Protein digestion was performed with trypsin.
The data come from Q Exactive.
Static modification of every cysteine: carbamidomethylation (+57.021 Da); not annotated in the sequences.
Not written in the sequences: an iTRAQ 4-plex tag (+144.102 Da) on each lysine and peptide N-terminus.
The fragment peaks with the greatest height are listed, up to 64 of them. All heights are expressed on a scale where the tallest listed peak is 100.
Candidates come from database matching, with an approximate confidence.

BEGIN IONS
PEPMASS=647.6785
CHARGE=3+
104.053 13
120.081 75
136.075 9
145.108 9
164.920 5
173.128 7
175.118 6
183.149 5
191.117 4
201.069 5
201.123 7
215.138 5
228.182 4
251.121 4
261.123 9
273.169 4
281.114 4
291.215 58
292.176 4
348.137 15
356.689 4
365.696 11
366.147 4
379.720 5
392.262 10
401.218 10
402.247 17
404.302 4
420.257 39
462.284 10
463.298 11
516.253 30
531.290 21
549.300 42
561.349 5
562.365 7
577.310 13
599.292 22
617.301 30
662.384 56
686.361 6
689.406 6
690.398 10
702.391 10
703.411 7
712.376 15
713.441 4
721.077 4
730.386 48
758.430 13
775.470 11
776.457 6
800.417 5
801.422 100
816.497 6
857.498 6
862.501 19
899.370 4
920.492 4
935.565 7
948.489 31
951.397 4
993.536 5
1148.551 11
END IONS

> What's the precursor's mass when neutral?
1940.014 Da, calculated as (m/z − 1.00728) × 3.

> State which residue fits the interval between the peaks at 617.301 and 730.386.
For a gap of 113.085, the match is leucine or isoleucine (L/I), with residue mass 113.084.

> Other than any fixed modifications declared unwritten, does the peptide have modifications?
No modification to report.

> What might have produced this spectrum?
{"QGADTLAFMSLLEEK": "99%"}

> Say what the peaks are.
[(104.053, "imm M"), (120.081, "imm F"), (145.108, "tag ion"), (173.128, "internal-SL-CO"), (201.123, "internal-SL"), (215.138, "internal-TL"), (273.169, "b1"), (291.215, "y1"), (348.137, "internal-FMS-H2O"), (366.147, "internal-FMS"), (379.720, "y5-NH3 2+"), (402.247, "y2-H2O"), (420.257, "y2"), (516.253, "b4"), (531.290, "y3-H2O"), (549.300, "y3"), (599.292, "b5-H2O"), (617.301, "b5"), (662.384, "y4"), (702.391, "a6"), (712.376, "b6-H2O"), (730.386, "b6"), (775.470, "y5"), (801.422, "b7"), (862.501, "y6"), (920.492, "a8"), (948.489, "b8"), (993.536, "y7"), (1148.551, "b10-H2O")]

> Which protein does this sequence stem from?
Metaxin-1 (Mtx1, P47802), residues 89 to 103.

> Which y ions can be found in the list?
y1, y2, y3, y4, y5, y6 and y7.